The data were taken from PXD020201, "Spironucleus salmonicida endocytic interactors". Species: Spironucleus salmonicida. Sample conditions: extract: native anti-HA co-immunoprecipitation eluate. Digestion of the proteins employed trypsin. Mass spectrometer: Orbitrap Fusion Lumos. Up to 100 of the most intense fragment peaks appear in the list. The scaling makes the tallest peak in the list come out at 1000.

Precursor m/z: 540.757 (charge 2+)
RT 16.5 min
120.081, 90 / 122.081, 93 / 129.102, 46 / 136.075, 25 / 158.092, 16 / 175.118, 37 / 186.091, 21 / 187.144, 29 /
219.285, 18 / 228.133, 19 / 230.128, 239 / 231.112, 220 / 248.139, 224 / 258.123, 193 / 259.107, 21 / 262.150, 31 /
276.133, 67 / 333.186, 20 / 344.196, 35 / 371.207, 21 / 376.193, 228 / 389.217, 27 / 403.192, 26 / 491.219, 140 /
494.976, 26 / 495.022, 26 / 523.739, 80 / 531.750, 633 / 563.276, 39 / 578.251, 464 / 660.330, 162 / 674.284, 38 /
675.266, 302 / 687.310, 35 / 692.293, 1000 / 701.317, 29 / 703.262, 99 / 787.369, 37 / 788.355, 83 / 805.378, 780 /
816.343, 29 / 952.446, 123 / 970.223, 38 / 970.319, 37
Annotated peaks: y1 +R (175.118); y2 +S (262.150); y3 +N (376.193); y4 +D (491.219); y5 +S (578.251); y6 +N (692.293); y7 +I (805.378); y7^2 (403.192); y8 +F (952.446); b2 +QF (276.133); b3 +I (389.217); y1-NH3 (158.092); y6-H2O (674.284); y6-NH3 (675.266); y7-H2O (787.369); y7-NH3 (788.355); b2-H2O (258.123); b2-NH3 (259.107); b3-H2O (371.207); b6-H2O (687.310); a2 (248.139); prec-H2O^2 (531.750); int(IN) (228.133); F immonium (120.081)
Call: QFINSDNSR
Est. probability: 99%
Intensity explained: 78%; Observed mass: 1079.499 Da